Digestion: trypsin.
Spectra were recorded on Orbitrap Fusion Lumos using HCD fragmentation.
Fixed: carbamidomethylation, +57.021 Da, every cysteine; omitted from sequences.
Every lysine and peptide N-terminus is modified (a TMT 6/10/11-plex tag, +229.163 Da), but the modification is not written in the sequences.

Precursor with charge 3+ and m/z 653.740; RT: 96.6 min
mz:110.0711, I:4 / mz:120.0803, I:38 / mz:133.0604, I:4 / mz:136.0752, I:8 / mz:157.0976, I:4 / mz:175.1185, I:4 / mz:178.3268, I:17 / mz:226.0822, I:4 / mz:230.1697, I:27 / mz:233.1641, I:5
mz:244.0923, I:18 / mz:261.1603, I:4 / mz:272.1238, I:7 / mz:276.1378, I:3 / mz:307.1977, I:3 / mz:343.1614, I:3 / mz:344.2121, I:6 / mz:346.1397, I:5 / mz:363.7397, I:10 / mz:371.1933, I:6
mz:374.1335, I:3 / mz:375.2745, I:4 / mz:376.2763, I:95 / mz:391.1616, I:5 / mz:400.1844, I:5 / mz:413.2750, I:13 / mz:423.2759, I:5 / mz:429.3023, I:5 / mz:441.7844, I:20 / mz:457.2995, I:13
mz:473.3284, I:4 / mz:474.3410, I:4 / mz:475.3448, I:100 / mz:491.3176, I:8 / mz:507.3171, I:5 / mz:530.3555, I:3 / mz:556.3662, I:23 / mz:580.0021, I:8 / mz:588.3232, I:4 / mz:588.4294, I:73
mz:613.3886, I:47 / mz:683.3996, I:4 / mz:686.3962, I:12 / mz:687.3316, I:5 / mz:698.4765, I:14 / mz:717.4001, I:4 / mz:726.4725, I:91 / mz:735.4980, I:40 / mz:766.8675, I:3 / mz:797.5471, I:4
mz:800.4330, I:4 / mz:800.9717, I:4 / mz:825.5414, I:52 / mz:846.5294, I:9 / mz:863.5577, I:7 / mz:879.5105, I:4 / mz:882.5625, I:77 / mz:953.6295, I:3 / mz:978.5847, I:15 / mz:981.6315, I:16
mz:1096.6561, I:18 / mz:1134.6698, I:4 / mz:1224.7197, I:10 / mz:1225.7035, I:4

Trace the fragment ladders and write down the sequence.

The precursor is at m/z 653.740, its charge is 3+, and its neutral mass is 1958.198 Da.

y series, read from the C-terminus, starting from water plus a proton (19.018):
y1 376.2763: +357.2585 = K(+229.16)
y2 475.3448: +99.0685 = V
y3 588.4294: +113.0846 = L/I
y4 735.4980: +147.0686 = F
y5 863.5577: +128.0597 = Q
y6 978.5847: +115.0270 = D
y(n) 1134.6698: +156.0851 = a gap (could be R, or G + V, in either order)
Taking the last y ion from MH+ leaves 824.54 = an unresolved gap

b ions: N-terminus first, starting mass one proton (1.007):
b1 344.2121: +343.2048 = N with the terminal +229.16
b2 457.2995: +113.0874 = L/I
b3 556.3662: +99.0667 = V
b4 613.3886: +57.0224 = G
b5 726.4725: +113.0839 = L/I
b6 825.5414: +99.0689 = V
b7 882.5625: +57.0211 = G
b8 981.6315: +99.0690 = V
b9 1096.6561: +115.0246 = D
b10 1224.7197: +128.0636 = Q

The match is the peptide NIVGLVGVDQFLVK. Its calculated mass is 1958.197 Da. Note that the steps do not separate L from I.

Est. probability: 99%
Peak annotations:
imm(F) 120.0803
int VG 157.0976
cleaved tag 230.1697
int FL-CO 233.1641
int DQ 244.0923
int FL 261.1603
int GVD 272.1238
int VDQ 343.1614
b(1) 344.2121
int VGVD 371.1933
y(1) 376.2763
int DQF 391.1616
int GVDQ 400.1844
a(2) 429.3023
b(2) 457.2995
y(2) 475.3448
b(3) 556.3662
y(3) 588.4294
b(4) 613.3886
a(5) 698.4765
b(5) 726.4725
y(4) 735.4980
a(6) 797.5471
b(6) 825.5414
y(5)-NH3 846.5294
y(5) 863.5577
b(7) 882.5625
y(6) 978.5847
b(8) 981.6315
b(9) 1096.6561
y(8) 1134.6698
b(10) 1224.7197